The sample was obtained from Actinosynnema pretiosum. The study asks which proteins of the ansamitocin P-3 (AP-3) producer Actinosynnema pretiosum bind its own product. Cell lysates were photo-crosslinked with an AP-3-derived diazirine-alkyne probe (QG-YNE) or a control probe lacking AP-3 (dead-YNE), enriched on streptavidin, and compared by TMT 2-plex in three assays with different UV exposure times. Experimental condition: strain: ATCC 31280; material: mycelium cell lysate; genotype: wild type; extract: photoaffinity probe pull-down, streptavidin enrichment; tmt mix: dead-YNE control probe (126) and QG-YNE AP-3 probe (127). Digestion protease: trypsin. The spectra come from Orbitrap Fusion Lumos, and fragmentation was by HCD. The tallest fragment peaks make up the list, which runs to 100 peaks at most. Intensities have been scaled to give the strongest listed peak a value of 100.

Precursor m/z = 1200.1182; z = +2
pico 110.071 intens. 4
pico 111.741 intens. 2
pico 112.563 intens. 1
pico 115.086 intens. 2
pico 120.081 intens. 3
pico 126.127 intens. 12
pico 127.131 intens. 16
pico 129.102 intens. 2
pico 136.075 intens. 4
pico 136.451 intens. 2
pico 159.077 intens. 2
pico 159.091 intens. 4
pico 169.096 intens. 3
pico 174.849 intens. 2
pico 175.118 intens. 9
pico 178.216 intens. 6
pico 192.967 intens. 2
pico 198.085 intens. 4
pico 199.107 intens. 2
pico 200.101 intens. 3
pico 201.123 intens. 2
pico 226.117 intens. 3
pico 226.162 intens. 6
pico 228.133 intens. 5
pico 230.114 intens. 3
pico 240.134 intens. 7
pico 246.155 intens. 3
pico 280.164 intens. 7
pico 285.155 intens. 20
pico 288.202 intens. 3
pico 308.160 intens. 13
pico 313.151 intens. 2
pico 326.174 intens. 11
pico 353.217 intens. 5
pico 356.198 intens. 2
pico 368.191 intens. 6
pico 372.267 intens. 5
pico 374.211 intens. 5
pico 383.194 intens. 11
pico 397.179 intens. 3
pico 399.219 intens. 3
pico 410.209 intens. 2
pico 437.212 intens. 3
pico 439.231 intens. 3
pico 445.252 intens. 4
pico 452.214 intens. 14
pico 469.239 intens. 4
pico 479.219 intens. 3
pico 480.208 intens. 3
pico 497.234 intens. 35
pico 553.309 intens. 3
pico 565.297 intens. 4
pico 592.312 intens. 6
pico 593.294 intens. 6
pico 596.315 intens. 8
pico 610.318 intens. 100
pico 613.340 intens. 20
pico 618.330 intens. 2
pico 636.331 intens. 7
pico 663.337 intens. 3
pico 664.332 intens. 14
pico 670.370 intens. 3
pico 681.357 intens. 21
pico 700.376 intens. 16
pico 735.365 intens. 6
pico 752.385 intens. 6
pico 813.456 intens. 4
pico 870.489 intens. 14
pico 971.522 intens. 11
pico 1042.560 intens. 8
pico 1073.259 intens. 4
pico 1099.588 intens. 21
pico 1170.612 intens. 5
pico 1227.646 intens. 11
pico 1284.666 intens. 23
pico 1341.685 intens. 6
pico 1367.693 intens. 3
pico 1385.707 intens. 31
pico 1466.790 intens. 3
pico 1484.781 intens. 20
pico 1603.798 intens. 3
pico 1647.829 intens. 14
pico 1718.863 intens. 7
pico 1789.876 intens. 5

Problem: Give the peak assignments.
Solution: 175.12 = y1 | 246.16 = y2 | 374.21 = y4 | 445.25 = y5 | 613.34 = y7 | 700.38 = y8 | 813.46 = y9 | 870.49 = y10 | 971.52 = y11 | 1042.56 = y12 | 1099.59 = y13 | 1170.61 = y14 | 1227.65 = y15 | 1284.67 = y16 | 1385.71 = y17 | 1484.78 = y18 | 1647.83 = y19 | 1718.86 = y20 | 326.17 = b3 | 383.19 = b4 | 497.23 = b5 | 610.32 = b6 | 681.36 = b7 | 752.39 = b8 | 596.32 = y7-NH3 | 1367.69 = y17-H2O | 1466.79 = y18-H2O | 308.16 = b3-H2O | 479.22 = b5-H2O | 480.21 = b5-NH3 | 592.31 = b6-H2O | 593.29 = b6-NH3 | 663.34 = b7-H2O | 664.33 = b7-NH3 | 735.37 = b8-NH3 | 469.24 = a5 | 159.08 = TG internal | 169.10 = PA internal | 200.10 = AGA internal | 201.12 = VT internal | 228.13 = NL internal | 230.11 = GAT internal | 240.13 = PAA internal | 285.16 = LGN internal | 368.19 = PAAGA internal | 439.23 = PAAGAA internal | 136.08 = Y immonium

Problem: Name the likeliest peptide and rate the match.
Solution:
1. [Gln->pyro-Glu]-QTLGNLAAYVTGGAGATGLSPAAGAAR: very high